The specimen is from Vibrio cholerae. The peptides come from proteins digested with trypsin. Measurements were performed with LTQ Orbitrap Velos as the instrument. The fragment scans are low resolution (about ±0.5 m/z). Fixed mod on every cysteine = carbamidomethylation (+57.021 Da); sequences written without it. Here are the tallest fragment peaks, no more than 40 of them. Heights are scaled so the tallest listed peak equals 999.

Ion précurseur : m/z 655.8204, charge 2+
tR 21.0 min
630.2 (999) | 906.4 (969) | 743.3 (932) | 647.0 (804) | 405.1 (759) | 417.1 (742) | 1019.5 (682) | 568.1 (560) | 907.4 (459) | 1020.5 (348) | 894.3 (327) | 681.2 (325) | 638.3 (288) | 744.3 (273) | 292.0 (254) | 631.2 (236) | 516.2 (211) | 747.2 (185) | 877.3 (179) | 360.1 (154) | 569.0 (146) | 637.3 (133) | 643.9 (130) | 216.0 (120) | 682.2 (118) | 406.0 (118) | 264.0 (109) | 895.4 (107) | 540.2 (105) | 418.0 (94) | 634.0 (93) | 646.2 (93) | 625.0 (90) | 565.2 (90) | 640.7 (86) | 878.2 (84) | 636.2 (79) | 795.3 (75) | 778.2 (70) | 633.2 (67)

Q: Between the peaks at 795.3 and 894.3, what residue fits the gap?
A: The gap comes to 99.0. The residue that fits is valine (V), residue mass 99.1.

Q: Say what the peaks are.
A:
y6 630.2
y8 906.4
y7 743.3
parent-18^2 647.0
b3 405.1
y4 417.1
y9 1019.5
b4 568.1
y8+i 907.4
y9+i 1020.5
b7 894.3
b5 681.2
y7+i 744.3
b2 292.0
y6+i 631.2
y5 516.2
b7-17 877.3
y3 360.1
b4+i 569.0
b5+i 682.2
b3+i 406.0
a2 264.0
b7+i 895.4
a4 540.2
y4+i 418.0
b7-17+i 878.2
b6 795.3
b6-17 778.2

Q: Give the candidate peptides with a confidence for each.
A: CMLYINVGGQR
Certainty: almost certain